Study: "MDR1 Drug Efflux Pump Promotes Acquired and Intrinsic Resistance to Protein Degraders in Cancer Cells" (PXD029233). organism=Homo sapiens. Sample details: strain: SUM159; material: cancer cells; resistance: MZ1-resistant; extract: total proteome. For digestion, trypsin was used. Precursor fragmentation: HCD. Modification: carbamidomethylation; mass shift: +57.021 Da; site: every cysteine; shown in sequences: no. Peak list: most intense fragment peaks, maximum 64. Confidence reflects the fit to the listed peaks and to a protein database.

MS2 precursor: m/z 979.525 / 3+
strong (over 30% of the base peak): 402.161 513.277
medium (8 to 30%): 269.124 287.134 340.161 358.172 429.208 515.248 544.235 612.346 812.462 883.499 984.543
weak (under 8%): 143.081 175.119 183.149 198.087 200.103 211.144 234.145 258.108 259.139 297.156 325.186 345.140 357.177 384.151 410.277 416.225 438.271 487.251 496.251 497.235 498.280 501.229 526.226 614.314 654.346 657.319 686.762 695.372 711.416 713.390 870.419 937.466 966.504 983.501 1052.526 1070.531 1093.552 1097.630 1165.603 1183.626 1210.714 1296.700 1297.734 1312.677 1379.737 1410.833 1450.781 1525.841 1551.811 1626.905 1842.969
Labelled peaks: 143.081: b1; 175.119: y1; 183.149: internal-IP-CO; 200.103: b2; 211.144: internal-IP; 258.108: internal-AAD; 259.139: a3; 269.124: b3-H2O; 287.134: b3; 325.186: internal-PIN; 340.161: b4-H2O; 345.140: internal-SAAD; 358.172: b4; 416.225: y4; 429.208: b5; 438.271: internal-IPIN; 496.251: y5-NH3; 513.277: y5; 526.226: b6-H2O; 544.235: b6; 612.346: y6; 654.346: internal-PINISE; 657.319: b7; 711.416: y7; 812.462: y8; 883.499: y9; 984.543: y10; 1097.630: y11; 1210.714: y12; 1297.734: y13; 1410.833: y14; 1626.905: y16; 1842.969: y18
Best match: (+43.01)-VGSAADIPINISETDLSLLTATVVPPSGR, probable
PTMs: carbamylation on the N-terminus | Formula: C127H214N34O45 | Calculated monoisotopic mass: 2935.5502 Da | Intensity explained: 73% | Protein: Filamin-A (FLNA, P21333) | Position in protein: 1965-1993 | Organism: Homo sapiens | Neutral mass: 2935.553 Da | Order taken from the database: P8-I11, S12-E13, T14-D15, P26-G28